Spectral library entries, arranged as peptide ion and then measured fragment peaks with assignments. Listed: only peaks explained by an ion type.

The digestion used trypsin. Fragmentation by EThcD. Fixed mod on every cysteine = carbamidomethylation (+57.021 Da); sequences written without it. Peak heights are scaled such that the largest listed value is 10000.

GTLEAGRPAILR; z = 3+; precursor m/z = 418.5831
131.081|829 [a2]
159.076|2405 [b2]
175.119|461 [y1]
254.150|2700 [b3-H2O]
272.160|434 [b3]
285.192|332 [y5++]
343.185|1247 [b7++]
365.892|5335 [y10+++]
385.268|462 [z3]
391.753|2904 [y7++]
399.575|461 [y11+++]
401.203|1248 [b4]
412.579|10000 [precursor-H2O+++]
427.272|5545 [y8++]
454.230|404 [b5-H2O]
456.305|1224 [z4]
472.240|861 [b5]
483.784|2628 [z9++]
489.267|454 [c5]
491.793|8599 [y9++]
540.326|1743 [z10++]
546.288|3896 [c6]
548.335|9452 [y10++]
569.376|1156 [y5]
590.345|414 [y11-NH3++]
590.848|875 [z11++]
709.459|3861 [z6]
766.481|362 [z7]
799.442|2054 [c8]
837.518|563 [z8]
838.524|1056 [z8+H]
870.479|1751 [c9]
967.568|559 [z9+H]
983.564|1025 [c10]
1079.620|317 [b11]
1080.646|447 [z10+H]
1096.647|4147 [c11]
Conf.: 99%